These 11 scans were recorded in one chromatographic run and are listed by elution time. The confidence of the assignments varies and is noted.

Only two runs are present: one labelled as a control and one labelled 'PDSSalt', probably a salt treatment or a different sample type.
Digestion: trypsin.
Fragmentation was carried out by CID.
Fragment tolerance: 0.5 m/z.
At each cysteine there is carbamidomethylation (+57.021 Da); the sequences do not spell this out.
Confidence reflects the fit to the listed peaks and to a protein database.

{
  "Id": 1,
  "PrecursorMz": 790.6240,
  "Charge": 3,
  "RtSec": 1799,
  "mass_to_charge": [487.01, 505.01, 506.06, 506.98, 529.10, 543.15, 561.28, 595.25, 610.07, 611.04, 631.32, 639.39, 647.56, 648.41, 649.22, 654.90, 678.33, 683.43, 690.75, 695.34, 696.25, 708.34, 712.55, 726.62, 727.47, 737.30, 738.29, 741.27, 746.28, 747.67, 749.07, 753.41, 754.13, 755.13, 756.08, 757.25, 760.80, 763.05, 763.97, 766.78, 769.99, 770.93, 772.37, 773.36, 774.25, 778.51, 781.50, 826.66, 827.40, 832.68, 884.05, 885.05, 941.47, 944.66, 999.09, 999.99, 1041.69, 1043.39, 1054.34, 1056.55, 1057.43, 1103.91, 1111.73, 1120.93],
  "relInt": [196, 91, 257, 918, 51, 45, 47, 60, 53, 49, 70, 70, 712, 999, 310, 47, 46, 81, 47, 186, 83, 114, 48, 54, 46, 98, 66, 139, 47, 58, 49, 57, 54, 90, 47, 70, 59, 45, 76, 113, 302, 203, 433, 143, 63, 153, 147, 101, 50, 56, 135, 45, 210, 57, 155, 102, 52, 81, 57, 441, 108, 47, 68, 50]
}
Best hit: AGEDDDDLDDEEADDEDKDDK selected as M+1 - 99%
Share of listed intensity explained: 19% | Cleavages seen: 10 of 20
Interpreted peaks:
* 654.90 = y11 2+
* 766.78 = y20 3+
* 769.99 = y13 2+
* 826.66 = y14 2+
* 884.05 = y15 2+
* 941.47 = y16 2+
* 999.09 = y17 2+
* 1043.39 = b10-H2O
* 1054.34 = b19 2+
* 1056.55 = y18 2+
* 1120.93 = y19 2+

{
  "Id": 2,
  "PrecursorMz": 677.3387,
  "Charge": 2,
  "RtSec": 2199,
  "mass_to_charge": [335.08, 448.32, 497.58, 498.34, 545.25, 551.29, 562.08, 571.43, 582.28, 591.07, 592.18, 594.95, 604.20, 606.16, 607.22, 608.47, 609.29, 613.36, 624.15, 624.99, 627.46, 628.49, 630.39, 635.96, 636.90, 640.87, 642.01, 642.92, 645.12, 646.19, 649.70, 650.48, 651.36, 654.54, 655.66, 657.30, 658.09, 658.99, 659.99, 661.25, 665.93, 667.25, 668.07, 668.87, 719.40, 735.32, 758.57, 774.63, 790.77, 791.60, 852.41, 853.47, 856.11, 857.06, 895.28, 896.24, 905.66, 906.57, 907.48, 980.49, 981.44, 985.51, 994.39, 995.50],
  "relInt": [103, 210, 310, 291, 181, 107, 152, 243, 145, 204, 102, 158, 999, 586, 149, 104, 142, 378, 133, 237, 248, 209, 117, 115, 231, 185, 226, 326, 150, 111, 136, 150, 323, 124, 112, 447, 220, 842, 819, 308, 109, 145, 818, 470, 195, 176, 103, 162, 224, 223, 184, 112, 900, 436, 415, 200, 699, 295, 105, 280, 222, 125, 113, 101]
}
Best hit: ATSIQQDYAEVK selected as M+1 - 55%
Interpreted peaks:
* 609.29 = y5
* 668.07 = prec-H2O 2+
* 852.41 = y7
* 853.47 = y7 isotope
* 980.49 = y8
* 981.44 = y8 isotope

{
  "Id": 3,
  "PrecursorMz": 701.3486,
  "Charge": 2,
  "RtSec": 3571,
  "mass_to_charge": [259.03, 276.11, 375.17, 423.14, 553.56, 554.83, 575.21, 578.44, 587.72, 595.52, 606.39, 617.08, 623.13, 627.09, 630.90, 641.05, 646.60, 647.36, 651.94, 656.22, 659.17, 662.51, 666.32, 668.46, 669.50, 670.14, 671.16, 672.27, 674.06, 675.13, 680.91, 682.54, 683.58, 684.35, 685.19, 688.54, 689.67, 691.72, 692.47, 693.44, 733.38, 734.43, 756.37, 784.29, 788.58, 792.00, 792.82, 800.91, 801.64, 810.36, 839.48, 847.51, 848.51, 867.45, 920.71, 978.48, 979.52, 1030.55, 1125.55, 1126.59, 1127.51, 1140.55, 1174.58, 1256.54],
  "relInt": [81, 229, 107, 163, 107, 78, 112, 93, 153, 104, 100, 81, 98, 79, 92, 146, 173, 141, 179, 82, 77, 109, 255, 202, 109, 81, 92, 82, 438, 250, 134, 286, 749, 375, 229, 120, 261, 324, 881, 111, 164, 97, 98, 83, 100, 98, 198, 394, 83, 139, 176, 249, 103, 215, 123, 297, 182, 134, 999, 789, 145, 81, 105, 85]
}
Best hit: FQFMNSATVLDK selected as M+1 - 99%
Share of listed intensity explained: 31% | Cleavages seen: 7 of 11
Interpreted peaks:
* 259.03 = b2-NH3
* 276.11 = b2
* 375.17 = y3
* 423.14 = b3
* 575.21 = y5
* 627.09 = y11 2+
* 691.72 = prec-H2O 2+
* 733.38 = y7
* 734.43 = y7 isotope
* 847.51 = y8
* 848.51 = y8 isotope
* 978.48 = y9
* 979.52 = y9 isotope
* 1125.55 = y10
* 1126.59 = y10 isotope

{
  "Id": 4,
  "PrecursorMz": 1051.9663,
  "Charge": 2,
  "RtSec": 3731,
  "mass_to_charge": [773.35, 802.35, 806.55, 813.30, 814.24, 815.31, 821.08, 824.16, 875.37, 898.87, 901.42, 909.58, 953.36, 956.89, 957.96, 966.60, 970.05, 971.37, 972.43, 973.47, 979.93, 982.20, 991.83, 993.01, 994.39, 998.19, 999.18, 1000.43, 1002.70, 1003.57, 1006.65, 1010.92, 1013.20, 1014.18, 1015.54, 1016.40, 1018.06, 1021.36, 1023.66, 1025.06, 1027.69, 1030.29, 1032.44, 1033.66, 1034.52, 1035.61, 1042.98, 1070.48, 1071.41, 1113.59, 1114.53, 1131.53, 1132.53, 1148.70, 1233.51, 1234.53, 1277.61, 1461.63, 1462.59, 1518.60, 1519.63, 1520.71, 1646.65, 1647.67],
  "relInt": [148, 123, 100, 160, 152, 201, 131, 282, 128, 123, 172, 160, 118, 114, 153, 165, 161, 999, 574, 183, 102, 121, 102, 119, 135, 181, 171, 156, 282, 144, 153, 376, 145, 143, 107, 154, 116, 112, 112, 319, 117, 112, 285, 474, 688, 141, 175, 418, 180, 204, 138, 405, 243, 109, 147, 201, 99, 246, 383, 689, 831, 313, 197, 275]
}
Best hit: GLDGIQGPMYVGTGCCFNR selected as M+1 - 90%
Share of listed intensity explained: 35% | Cleavages seen: 8 of 18
Interpreted peaks:
* 813.30 = y6
* 953.36 = y8-H2O
* 966.60 = y17 2+
* 971.37 = y8
* 972.43 = y8 isotope
* 1015.54 = b10-NH3
* 1032.44 = b10
* 1070.48 = y9
* 1071.41 = y9 isotope
* 1113.59 = b11-H2O
* 1131.53 = b11
* 1132.53 = b11 isotope
* 1233.51 = y10
* 1461.63 = y12
* 1518.60 = y13
* 1646.65 = y14

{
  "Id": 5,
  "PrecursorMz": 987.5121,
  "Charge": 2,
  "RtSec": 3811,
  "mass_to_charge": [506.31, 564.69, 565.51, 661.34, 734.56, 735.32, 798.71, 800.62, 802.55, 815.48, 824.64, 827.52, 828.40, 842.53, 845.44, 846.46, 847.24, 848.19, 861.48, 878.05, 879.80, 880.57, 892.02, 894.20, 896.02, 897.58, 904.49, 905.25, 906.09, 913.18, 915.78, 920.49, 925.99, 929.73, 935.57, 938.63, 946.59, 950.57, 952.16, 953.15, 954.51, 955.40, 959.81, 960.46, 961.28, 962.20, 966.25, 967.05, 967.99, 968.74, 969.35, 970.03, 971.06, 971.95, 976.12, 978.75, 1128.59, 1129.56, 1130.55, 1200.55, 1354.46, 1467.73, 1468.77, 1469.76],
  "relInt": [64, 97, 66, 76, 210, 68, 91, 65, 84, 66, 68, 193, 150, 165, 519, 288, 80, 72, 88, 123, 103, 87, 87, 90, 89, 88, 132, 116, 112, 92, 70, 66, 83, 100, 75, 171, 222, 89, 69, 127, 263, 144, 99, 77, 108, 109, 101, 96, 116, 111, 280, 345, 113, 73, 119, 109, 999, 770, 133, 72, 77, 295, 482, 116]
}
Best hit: TLYQPELPPCLQGTTVR selected as M+1 - 85%
Share of listed intensity explained: 35% | Cleavages seen: 4 of 16
Interpreted peaks:
* 506.31 = b4
* 661.34 = y6
* 734.56 = y13 2+
* 798.71 = y14 2+
* 827.52 = b7-H2O
* 845.44 = b7
* 846.46 = b7 isotope
* 1128.59 = y10
* 1129.56 = y10 isotope
* 1467.73 = y13

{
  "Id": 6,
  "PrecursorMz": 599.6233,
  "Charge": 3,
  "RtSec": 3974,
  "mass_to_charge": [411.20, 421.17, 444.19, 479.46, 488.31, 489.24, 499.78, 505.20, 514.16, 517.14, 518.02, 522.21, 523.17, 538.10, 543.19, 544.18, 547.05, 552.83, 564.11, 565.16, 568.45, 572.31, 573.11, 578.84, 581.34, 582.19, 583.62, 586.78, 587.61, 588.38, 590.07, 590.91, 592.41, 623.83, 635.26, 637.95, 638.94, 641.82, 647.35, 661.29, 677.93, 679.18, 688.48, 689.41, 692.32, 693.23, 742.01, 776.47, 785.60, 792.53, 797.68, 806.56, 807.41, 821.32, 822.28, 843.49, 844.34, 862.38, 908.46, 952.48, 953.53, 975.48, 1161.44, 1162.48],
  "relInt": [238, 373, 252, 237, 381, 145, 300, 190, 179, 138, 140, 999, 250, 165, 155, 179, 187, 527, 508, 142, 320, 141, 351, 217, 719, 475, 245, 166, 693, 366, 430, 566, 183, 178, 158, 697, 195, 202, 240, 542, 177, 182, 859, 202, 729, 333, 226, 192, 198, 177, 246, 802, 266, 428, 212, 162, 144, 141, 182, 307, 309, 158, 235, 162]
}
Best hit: ALEEAFNSLEGITCNK selected as M+1 - 99%
Share of listed intensity explained: 53% | Cleavages seen: 10 of 15
Interpreted peaks:
* 411.20 = y7 2+
* 421.17 = y3
* 479.46 = b9-H2O 2+
* 488.31 = b9 2+
* 505.20 = y4-NH3
* 514.16 = b5
* 522.21 = y4
* 523.17 = y4 isotope
* 552.83 = b10 2+
* 568.45 = y10 2+
* 572.31 = b11-H2O 2+
* 581.34 = b11 2+
* 635.26 = y5
* 637.95 = b12 2+
* 641.82 = y11 2+
* 661.29 = b6
* 688.48 = b13 2+
* 692.32 = y6
* 693.23 = y6 isotope
* 742.01 = y13 2+
* 806.56 = y14 2+
* 821.32 = y7
* 822.28 = y7 isotope
* 862.38 = b8
* 975.48 = b9
* 1161.44 = b11
* 1162.48 = b11 isotope

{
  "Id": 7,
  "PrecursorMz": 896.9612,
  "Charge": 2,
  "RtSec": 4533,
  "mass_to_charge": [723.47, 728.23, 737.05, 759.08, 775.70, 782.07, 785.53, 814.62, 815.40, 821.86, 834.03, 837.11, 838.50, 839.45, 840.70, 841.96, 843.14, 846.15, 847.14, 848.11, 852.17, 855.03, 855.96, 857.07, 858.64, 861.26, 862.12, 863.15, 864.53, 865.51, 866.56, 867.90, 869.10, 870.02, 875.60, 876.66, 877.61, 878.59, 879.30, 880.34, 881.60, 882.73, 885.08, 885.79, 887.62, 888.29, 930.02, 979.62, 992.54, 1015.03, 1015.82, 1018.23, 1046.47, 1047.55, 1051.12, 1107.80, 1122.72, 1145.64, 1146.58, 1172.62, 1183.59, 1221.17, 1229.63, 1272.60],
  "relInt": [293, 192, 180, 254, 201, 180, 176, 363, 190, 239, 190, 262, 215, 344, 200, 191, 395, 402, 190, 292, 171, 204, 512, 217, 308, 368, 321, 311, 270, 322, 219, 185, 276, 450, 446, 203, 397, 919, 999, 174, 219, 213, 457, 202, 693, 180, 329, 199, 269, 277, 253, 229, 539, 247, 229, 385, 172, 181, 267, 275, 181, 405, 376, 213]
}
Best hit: GFSINGAVGEDVVAELSK selected as M+1 - 65%
Interpreted peaks:
* 887.62 = prec-H2O 2+
* 1046.47 = y10
* 1145.64 = y11
* 1146.58 = b12

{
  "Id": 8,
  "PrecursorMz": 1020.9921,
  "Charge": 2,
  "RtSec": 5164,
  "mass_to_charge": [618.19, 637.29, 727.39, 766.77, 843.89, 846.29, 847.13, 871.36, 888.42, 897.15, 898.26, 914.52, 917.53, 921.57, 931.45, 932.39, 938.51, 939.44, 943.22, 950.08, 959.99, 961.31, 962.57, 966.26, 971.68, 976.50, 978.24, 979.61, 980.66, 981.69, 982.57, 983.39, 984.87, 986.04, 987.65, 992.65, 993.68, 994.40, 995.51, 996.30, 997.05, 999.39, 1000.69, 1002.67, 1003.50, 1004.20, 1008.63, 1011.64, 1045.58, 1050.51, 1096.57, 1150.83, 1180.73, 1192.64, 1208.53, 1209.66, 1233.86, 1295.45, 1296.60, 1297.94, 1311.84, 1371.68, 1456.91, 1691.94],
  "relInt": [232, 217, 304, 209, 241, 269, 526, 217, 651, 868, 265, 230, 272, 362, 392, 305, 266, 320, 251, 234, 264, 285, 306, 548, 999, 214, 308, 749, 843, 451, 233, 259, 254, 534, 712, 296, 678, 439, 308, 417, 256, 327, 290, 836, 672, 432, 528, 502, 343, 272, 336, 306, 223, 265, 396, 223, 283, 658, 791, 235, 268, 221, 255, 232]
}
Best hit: SCTPDALSYNSLIDWLGK selected as M+1 - 90%
Share of listed intensity explained: 17% | Cleavages seen: 7 of 17
Interpreted peaks:
* 618.19 = y5
* 846.29 = y15 2+
* 897.15 = y16 2+
* 914.52 = y8-NH3
* 931.45 = y8
* 1011.64 = prec-H2O 2+
* 1045.58 = y9
* 1208.53 = y10
* 1209.66 = y10 isotope
* 1295.45 = y11
* 1691.94 = y15

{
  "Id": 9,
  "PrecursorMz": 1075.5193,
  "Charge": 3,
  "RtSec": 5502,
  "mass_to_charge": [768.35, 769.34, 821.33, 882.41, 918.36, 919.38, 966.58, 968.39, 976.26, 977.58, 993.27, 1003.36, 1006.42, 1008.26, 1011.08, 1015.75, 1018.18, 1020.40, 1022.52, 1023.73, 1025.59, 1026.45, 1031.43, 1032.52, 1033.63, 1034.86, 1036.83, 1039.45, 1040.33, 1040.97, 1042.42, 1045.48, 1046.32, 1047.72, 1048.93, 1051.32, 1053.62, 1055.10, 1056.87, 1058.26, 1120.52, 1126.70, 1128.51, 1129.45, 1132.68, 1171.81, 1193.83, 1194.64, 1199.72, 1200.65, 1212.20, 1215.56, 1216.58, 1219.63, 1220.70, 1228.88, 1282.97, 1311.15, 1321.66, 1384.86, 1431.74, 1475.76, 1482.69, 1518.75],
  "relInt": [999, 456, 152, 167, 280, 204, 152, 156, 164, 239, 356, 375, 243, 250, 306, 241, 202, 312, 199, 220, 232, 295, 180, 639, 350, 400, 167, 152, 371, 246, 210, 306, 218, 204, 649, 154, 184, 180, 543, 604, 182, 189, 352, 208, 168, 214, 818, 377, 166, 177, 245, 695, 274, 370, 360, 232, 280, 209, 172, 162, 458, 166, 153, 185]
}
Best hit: LGAGEYQTVIGASAISGFCAAACSLPFDYVK selected as M+1 - 90%
Share of listed intensity explained: 27% | Cleavages seen: 7 of 30
Interpreted peaks:
* 768.35 = y6
* 769.34 = y6 isotope
* 968.39 = y8
* 977.58 = b20 2+
* 1032.52 = b10 or y19 2+
* 1048.93 = b22 2+
* 1128.51 = y9
* 1129.45 = y9 isotope
* 1199.72 = y10
* 1219.63 = b25-H2O 2+ or a13
* 1228.88 = b25 2+
* 1431.74 = b15
* 1518.75 = b16

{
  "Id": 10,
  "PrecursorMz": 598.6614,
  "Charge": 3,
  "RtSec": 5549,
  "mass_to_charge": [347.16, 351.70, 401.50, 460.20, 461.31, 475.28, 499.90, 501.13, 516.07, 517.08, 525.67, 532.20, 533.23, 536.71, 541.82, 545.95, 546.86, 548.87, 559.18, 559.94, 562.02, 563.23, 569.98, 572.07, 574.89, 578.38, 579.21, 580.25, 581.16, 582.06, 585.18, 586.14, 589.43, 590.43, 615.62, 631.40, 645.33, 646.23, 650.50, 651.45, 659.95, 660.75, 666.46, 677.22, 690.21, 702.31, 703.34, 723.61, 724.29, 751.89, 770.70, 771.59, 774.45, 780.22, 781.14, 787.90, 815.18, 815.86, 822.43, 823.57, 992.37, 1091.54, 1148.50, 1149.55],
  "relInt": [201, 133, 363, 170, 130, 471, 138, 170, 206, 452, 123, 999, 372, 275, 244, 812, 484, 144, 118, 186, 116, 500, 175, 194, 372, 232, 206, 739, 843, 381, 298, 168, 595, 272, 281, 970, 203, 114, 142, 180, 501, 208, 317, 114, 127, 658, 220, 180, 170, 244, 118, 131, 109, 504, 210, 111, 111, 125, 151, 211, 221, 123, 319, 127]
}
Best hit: SFLSELSEVVGIGGASIK selected as M+1 - 99%
Share of listed intensity explained: 40% | Cleavages seen: 9 of 17
Interpreted peaks:
* 347.16 = y3
* 351.70 = y8 2+
* 401.50 = y9 2+
* 475.28 = y5
* 532.20 = y6
* 533.23 = y6 isotope
* 559.18 = y12 2+
* 574.89 = b11 2+
* 615.62 = y13 2+
* 631.40 = b12 2+
* 645.33 = y7
* 659.95 = b13 2+
* 677.22 = b6
* 702.31 = y8
* 703.34 = y8 isotope
* 723.61 = y15 2+ or b15 2+
* 780.22 = y16 2+
* 992.37 = b9
* 1091.54 = b10
* 1148.50 = b11
* 1149.55 = b11 isotope

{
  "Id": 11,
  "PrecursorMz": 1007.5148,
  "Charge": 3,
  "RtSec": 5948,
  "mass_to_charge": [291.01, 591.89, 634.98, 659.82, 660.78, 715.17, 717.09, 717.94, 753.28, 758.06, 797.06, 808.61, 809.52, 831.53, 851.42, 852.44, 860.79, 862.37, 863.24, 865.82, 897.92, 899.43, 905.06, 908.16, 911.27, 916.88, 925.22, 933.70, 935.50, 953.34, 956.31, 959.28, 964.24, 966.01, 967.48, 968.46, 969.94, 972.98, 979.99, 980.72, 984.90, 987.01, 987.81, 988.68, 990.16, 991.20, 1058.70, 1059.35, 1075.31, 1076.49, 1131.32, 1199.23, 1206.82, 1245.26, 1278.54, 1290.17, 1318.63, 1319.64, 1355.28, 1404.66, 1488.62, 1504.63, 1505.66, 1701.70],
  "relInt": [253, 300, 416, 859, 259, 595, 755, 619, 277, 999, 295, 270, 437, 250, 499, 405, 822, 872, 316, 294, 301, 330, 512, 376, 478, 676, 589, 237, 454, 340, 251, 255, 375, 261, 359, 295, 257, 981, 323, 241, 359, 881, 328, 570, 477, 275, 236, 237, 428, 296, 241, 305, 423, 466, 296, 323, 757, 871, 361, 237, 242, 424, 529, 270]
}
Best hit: LDVMFNNAGISGALTPVPLGSLDLADFDR selected as M+2 - 30%; or LDVMFN(deam)NAGISGALTPVPLGSLDLADFDR selected as M+1 - 30%; or LDVMFNN(deam)AGISGALTPVPLGSLDLADFDR selected as M+1 - 30%
Deamidation and a 13C precursor both add about 1 Da.
Interpreted peaks, assuming the first:
* 659.82 = y12 2+
* 753.28 = b15 2+
* 758.06 = y14 2+
* 808.61 = y15 2+
* 851.42 = y7
* 899.43 = b18 2+
* 956.31 = b19 2+
* 964.24 = y8
* 972.98 = y19 2+
* 984.90 = b20 2+
* 1075.31 = b10
* 1076.49 = b10 isotope
* 1206.82 = y24 2+
* 1318.63 = y12
* 1504.63 = b15